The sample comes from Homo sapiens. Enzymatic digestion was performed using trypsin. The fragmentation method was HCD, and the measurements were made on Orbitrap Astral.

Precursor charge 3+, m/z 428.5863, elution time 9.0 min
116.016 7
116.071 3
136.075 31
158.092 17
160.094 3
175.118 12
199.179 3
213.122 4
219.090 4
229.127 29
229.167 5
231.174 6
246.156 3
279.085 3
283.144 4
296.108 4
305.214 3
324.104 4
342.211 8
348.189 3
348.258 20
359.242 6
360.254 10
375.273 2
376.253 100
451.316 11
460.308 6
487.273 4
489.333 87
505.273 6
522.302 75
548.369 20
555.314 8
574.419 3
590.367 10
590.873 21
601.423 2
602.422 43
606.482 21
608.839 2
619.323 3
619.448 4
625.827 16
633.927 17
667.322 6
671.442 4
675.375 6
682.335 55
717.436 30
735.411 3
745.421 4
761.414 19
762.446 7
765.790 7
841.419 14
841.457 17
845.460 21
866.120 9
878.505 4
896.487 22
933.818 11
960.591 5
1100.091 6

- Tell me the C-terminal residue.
  Arginine [R].

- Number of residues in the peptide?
  Residue count: 8.

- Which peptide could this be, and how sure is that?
  - [+304.2071]-AILC[+57.0215]YIAR | 99%

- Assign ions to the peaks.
  136.075 imm(Y) | 158.092 y1-NH3 | 175.118 y1 | 229.127 y2-NH3 | 246.156 y2 | 305.214 intact tag | 342.211 y3-NH3 | 348.189 int. YIA | 348.258 a1 | 359.242 y3 | 376.253 b1 | 489.333 b2 | 505.273 y4-NH3 | 522.302 y4 | 574.419 a3 | 602.422 b3 | 682.335 y5 | 762.446 b4

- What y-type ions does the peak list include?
  y1, y2, y3, y4 and y5.

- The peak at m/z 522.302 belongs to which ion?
  That peak, m/z 522.302, is y4: the last 4 residues (YIAR), charge 1+.

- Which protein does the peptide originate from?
  Glutathione S-transferase Mu 4 (GSTM4, Q03013), residues 75 to 82; number of other genes with the same peptide: 1.